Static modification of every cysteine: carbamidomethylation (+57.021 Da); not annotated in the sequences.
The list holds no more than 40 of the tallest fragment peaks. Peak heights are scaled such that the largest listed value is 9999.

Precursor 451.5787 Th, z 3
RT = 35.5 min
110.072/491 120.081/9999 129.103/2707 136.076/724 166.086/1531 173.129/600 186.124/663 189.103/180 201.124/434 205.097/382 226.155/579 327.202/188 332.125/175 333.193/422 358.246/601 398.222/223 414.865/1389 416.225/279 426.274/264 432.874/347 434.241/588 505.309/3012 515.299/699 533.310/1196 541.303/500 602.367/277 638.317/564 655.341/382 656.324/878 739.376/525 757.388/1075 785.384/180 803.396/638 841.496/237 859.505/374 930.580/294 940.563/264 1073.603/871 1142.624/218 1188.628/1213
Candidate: FGKTVPKTVDNF (99%)
PTMs: none
Molecular formula: C63H97N15O18
Monoisotopic mass: 1351.7136 Da
Mass error: +0.5 ppm
Share of listed intensity explained: 61%
Backbone bonds with an ion: 7 of 11
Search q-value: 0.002
Protein: Peptidyl-prolyl cis-trans isomerase B (Ppib, P24369)
Organism: Mus musculus
Assignments: 120.081 is F immonium | 166.086 is y1 | 173.129 is internal TV-CO | 186.124 is internal GK | 201.124 is internal TV | 205.097 is b2 | 226.155 is internal PK | 327.202 is internal PKT | 333.193 is b3 | 426.274 is internal KTVP | 434.241 is b4 | 515.299 is b5-H2O | 533.310 is b5 | 541.303 is internal PKTVD | 655.341 is internal PKTVDN | 803.396 is y7-NH3 | 841.496 is b8-H2O | 859.505 is b8 | 940.563 is b9-H2O | 1073.603 is b10 | 1188.628 is y11-NH3

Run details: The sample was sourced from Mus musculus. Data were acquired on peptides that had not been treated with a protease. Which instrument? Q Exactive.